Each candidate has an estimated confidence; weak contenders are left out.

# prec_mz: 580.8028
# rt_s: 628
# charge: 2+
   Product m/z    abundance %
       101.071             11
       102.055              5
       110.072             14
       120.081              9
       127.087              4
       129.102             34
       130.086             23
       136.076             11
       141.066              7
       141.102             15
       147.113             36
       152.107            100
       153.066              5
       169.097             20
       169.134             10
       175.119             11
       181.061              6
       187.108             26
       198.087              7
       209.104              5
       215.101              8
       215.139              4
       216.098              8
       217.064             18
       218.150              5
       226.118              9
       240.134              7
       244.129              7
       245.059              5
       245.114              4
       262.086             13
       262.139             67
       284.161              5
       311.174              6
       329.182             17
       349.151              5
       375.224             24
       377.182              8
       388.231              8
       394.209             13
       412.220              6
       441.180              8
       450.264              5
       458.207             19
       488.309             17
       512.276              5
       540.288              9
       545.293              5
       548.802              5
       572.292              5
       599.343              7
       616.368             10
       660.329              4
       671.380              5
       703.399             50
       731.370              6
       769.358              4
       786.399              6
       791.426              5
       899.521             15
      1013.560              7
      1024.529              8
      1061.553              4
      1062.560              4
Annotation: 147.11 is y1 +K | 262.14 is y2 +D | 375.22 is y3 +I | 488.31 is y4 +L | 616.37 is y5 +Q | 703.40 is y6 +S | 899.52 is y7 +K[+68.0262] | 450.26 is y7^2 | 1013.56 is y8 +N | 262.09 is b2 +M[+15.9949]N | 458.21 is b3 +K[+68.0262] | 129.10 is y1-18 | 130.09 is y1-17 | 244.13 is y2-18 | 245.11 is y2-17 | 599.34 is y5-17 | 198.09 is b2-64 | 245.06 is b2-17 | 394.21 is b3-64 | 441.18 is b3-17 | 769.36 is b6-17 | 548.80 is p-64^2 | 572.29 is p-17^2 | 311.17 is internal-SQL-18 | 329.18 is internal-SQL | 412.22 is internal-K[+68.0262]SQ | 101.07 is immonium Q
Proposed peptide: M[+15.9949]NK[+68.0262]SQLIDK (prob. 99%)
Modifications: oxidation on M1 and crotonylation on K3; Monoisotopic mass: 1159.5907 Da; Precursor error: +0.3 ppm; Bonds covered: 8 of 8; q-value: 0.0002; Protein: DNA-binding protein HU-beta (hupB, P0ACF6); Position in protein: 1-9

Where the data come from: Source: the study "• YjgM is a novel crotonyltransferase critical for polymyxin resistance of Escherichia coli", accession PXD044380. Organism of origin: Escherichia coli. Experimental condition: material: whole-cell protein; genotype: wild type; extract: crotonyl-lysine peptide enrichment. Enzyme: trypsin. MS2 spectra: HCD, acquired on Q Exactive.